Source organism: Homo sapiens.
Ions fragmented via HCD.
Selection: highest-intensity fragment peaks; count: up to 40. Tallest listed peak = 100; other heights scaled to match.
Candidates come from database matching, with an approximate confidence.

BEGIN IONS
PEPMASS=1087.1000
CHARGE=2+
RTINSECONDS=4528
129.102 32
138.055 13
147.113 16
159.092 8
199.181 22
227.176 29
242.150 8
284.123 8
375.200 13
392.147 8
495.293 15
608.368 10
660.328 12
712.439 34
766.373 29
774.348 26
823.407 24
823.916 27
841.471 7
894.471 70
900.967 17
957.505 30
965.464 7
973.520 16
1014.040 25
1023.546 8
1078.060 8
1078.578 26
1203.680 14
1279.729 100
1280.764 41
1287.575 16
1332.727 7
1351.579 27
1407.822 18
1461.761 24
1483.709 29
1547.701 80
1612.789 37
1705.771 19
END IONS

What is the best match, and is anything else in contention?
1. KVFDEFKPLVEEPQNLIK, confident, 99%

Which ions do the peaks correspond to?
129.102 = y1-H2O, 147.113 = y1, 199.181 = LI-CO internal, 227.176 = LI internal, 392.147 = FDE internal, 712.439 = y6, 766.373 = b6, 841.471 = y7, 894.471 = b7, 900.967 = b15²⁺, 957.505 = b16²⁺, 973.520 = y16²⁺, 1014.040 = b17²⁺, 1078.578 = prec-NH3²⁺, 1203.680 = b10, 1279.729 = y11, 1332.727 = b11, 1407.822 = y12, 1461.761 = b12

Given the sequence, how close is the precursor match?
The calculated m/z equals 1087.0988; accordingly, the error equals +1.1 ppm.

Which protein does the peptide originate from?
Albumin (ALB, P02768), residues 396 to 413.

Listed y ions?
y1, y6, y7, y11, y12 and y16.

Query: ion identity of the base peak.
m/z 1279.729 represents y11, namely the last 11 residues (PLVEEPQNLIK), charge 1+.